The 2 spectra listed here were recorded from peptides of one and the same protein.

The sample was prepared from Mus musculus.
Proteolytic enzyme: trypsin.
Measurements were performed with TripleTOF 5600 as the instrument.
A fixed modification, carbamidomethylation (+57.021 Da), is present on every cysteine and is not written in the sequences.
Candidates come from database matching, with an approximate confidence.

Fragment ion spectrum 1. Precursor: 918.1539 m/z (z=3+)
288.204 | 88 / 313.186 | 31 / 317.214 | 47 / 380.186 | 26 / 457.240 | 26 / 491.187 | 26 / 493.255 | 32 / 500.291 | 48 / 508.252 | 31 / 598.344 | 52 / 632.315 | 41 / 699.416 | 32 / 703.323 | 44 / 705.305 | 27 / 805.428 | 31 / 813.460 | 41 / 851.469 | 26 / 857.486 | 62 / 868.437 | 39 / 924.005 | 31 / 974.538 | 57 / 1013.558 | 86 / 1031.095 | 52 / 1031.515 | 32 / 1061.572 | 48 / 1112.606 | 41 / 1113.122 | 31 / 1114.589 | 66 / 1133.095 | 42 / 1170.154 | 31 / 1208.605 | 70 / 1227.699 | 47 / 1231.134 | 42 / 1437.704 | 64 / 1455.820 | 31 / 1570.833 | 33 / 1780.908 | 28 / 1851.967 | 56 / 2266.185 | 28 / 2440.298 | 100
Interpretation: ALQTDYITYIDDLLTSINAKPDLR 0.99
Ion assignments: 288.204 [y2]; 313.186 [b3]; 500.291 [y4]; 699.416 [y6]; 813.460 [y7]; 924.005 [y16(2+)]; 974.538 [y17(2+)]; 1013.558 [y9]; 1112.606 [y19(2+)]; 1227.699 [y11]; 1455.820 [y13]; 1570.833 [y14]; 2440.298 [y21]

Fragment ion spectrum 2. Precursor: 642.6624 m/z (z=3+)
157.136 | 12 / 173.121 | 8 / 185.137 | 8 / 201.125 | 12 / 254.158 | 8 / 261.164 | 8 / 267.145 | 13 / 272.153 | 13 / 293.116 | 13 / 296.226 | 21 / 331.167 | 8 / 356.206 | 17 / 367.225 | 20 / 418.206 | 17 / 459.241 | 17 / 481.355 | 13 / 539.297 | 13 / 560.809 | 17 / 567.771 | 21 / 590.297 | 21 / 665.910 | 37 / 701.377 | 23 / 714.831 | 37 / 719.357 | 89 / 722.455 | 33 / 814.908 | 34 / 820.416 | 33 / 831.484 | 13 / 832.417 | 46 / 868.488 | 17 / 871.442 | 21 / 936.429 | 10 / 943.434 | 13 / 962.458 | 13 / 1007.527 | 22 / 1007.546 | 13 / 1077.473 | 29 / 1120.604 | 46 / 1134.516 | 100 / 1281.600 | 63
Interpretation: LALSIFFGPCTPYHFR 0.99
Ion assignments: 157.136 [a2]; 201.125 [internal-LS]; 459.241 [y3]; 567.771 [y9(2+)]; 714.831 [y11(2+)]; 719.357 [y5]; 820.416 [y6]; 831.484 [b8-18]; 871.442 [y14(2+)]; 1077.473 [y8]; 1134.516 [y9]; 1281.600 [y10]

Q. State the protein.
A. Flavin-containing monooxygenase 1 (Fmo1, P50285).

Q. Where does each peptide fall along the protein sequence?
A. ALQTDYITYIDDLLTSINAKPDLR (427-450), LALSIFFGPCTPYHFR (459-474).

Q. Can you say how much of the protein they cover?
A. Covered residues: 40/532 (8%).